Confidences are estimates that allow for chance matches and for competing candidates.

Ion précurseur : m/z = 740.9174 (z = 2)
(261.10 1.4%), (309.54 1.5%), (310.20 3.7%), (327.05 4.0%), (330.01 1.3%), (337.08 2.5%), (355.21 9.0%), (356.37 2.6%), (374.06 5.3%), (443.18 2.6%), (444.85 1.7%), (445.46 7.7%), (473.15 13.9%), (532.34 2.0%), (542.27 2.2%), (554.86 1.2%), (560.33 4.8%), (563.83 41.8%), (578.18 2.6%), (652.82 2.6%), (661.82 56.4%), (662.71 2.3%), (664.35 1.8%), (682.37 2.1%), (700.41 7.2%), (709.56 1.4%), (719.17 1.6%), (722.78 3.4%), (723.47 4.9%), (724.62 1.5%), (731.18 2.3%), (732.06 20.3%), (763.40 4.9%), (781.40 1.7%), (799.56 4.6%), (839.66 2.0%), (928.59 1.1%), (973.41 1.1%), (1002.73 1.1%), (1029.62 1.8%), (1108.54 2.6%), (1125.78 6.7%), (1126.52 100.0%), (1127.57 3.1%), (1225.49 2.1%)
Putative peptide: GTPVPTEVPLTIEK - almost certain, 99%
Calculated monoisotopic mass: 1479.8185 Da | Precursor mass error: +1.2 ppm | Bonds covered: 4 of 13 | Cleavage: one end was not made by the enzyme | Order taken from the database: G1-T2, P3-V4, P5-E7, P9-K14
Ion assignments: [(700.41, "y6+"), (799.56, "y7+"), (1126.52, "y10+"), (563.83, "y10++"), (661.82, "y12++"), (355.21, "b4+"), (473.15, "y4-NH3+"), (1108.54, "y10-H2O+"), (337.08, "b4-H2O+"), (763.40, "b8-H2O+"), (732.06, "prec-H2O++"), (356.37, "b4+ iso1"), (1127.57, "y10+ iso1")]

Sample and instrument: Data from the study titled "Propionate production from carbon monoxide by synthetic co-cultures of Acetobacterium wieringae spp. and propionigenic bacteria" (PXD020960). Organisms in this study: Acetobacterium wieringae and Anaerotignum neopropionicum DSM 3847. The protein sample was treated with trypsin for digestion. Acquisition: CID on LTQ Orbitrap. Fragments were measured at unit resolution, so match them within 0.5 m/z.